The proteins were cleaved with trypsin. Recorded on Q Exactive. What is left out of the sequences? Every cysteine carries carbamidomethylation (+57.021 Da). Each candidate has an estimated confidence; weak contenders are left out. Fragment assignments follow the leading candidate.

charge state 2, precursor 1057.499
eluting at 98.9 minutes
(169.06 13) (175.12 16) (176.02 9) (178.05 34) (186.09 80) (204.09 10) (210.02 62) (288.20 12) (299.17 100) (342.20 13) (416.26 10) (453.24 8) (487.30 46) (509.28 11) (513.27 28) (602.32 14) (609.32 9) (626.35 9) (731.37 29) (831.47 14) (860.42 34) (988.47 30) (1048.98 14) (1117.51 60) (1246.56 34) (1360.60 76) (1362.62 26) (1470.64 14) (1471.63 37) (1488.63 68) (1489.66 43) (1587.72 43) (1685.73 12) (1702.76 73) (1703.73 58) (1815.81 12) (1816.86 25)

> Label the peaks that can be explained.
175.12 is y1 +R, 288.20 is y2 +I, 416.26 is y3 +Q, 487.30 is y4 +A, 602.32 is y5 +D, 731.37 is y6 +E, 860.42 is y7 +E, 988.47 is y8 +Q, 1117.51 is y9 +E, 1246.56 is y10 +E, 1360.60 is y11 +N, 1488.63 is y12 +Q, 1587.72 is y13 +V, 1702.76 is y14 +D, 1815.81 is y15 +L, 186.09 is b2 +GQ, 299.17 is b3 +L, 626.35 is b6 +LDV, 1470.64 is y12-H2O, 1471.63 is y12-NH3, 1685.73 is y14-NH3, 169.06 is b2-NH3, 509.28 is b5-H2O, 609.32 is b6-NH3, 1048.98 is precursor-NH3^2+, 342.20 is internal LLD

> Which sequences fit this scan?
GQLLDVQNEEQEEDAQIR
Probability correct: 99%